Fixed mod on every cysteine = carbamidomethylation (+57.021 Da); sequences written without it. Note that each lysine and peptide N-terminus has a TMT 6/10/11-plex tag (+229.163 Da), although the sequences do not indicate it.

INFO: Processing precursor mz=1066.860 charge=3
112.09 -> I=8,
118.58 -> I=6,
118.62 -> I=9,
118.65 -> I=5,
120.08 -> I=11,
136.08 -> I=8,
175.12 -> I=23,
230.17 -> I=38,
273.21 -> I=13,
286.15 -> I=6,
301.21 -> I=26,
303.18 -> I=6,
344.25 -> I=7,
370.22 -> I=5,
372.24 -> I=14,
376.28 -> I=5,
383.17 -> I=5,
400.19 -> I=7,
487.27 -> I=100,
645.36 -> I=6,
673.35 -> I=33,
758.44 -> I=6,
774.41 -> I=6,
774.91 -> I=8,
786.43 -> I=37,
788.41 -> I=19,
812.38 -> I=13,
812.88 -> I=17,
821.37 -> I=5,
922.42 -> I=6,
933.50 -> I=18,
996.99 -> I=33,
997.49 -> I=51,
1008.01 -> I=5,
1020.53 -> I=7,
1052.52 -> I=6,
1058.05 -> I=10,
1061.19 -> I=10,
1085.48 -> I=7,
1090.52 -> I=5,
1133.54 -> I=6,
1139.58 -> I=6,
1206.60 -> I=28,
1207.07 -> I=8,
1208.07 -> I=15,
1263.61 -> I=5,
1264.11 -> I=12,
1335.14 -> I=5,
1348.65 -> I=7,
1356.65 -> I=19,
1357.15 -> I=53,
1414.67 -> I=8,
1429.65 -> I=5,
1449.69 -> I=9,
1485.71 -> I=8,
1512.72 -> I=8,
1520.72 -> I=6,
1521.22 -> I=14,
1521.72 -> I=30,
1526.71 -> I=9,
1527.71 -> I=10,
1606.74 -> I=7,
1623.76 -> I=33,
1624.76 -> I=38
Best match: AADWLFSADVNRPPGSTVYTCMLNQR
Probability correct: 99%
Calculated monoisotopic mass: 3197.5589 Da
Share of listed intensity explained: 83%
Bonds covered: 18 of 25
Protein match: Sarcosine dehydrogenase, mitochondrial (Sardh, Q99LB7)
Residues: 590-615
Residues the ladder does not order: A8-D9, V10-R12, G15-T17, C21-M22, L23-N24
Assignments: 112.09 [imm R-17]; 120.08 [imm F]; 136.08 [imm Y]; 175.12 [y1]; 230.17 [whole tag]; 273.21 [a1]; 286.15 [y2-17]; 301.21 [b1]; 303.18 [y2]; 344.25 [a2]; 370.22 [int. VNR]; 372.24 [b2]; 400.19 [y3-17]; 487.27 [b3]; 645.36 [a4]; 673.35 [b4]; 758.44 [a5]; 786.43 [b5]; 788.41 [b12(2+)]; 812.38 [y14(2+)]; 812.88 [y14(2+) M+1]; 821.37 [y6]; 922.42 [y7]; 933.50 [b6]; 996.99 [y17(2+)]; 997.49 [y17(2+) M+1]; 1008.01 [b17(2+)]; 1020.53 [b7]; 1061.19 [parent-17(3+)]; 1085.48 [y8]; 1133.54 [y20(2+)]; 1206.60 [b9]; 1207.07 [y21(2+)]; 1263.61 [y22(2+)]; 1264.11 [y22(2+) M+1]; 1335.14 [b22(2+)]; 1356.65 [y23(2+)]; 1357.15 [y23(2+) M+1]; 1429.65 [y12]; 1449.69 [y25(2+)]; 1526.71 [y13]; 1527.71 [y13 M+1]; 1606.74 [y14-17]; 1623.76 [y14]; 1624.76 [y14 M+1]

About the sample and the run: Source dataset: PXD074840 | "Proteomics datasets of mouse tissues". Organism(s): Mus musculus. Conditions of this sample: strain: C57BL/6N; sex: male and female mixed in TMT set. Protein digestion was performed with trypsin. Precursors were fragmented using HCD; instrument: Orbitrap Exploris 240.